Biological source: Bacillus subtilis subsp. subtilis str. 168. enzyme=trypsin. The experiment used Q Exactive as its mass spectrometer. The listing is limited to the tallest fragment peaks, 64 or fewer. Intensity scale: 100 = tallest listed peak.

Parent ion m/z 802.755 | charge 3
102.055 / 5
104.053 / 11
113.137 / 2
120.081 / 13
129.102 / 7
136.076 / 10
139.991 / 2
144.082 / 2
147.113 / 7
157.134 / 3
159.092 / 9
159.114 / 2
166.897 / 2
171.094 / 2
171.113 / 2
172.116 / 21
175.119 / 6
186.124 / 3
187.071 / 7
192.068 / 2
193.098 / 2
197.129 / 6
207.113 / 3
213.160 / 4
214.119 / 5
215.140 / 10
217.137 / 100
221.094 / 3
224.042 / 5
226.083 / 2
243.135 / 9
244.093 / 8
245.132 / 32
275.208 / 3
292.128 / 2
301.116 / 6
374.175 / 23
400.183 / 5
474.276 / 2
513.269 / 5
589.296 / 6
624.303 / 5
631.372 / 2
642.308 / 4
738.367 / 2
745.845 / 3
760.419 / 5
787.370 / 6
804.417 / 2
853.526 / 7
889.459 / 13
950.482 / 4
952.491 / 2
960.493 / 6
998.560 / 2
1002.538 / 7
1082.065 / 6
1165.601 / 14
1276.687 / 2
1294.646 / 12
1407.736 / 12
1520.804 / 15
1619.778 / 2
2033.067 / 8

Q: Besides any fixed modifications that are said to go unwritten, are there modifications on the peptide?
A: None.

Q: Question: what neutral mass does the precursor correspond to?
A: 2405.243 Da, from (m/z − 1.00728) × 3.

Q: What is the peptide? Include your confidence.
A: MIEIGENVLLEYIEENELKK - high

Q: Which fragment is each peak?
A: a2 (217.137), b2 (245.132), b3 (374.175), y12 (1520.804), y9 (1165.601), y7 (889.459), y11 (1407.736), y10 (1294.646), imm. M (104.053), imm. Y (136.076), int IE-CO (215.140), int IE (243.135), y17 (2033.067), int EN (244.093), y1-H2O (129.102), y8 (1002.538), y1 (147.113), int GE (187.071), int GEN (301.116), y16^2 (960.493), b7 (787.370), int GENV (400.183), y6 (760.419), int NV (214.119), imm. E (102.055), int VL (213.160), int NV-CO (186.124), y2 (275.208), y5 (631.372), int EN-H2O (226.083), int IG (171.113)

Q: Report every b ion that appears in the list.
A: b2, b3 and b7.

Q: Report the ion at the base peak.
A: The ion at m/z 217.137 is a2, corresponding to the first 2 residues (MI), charge 1+, minus CO.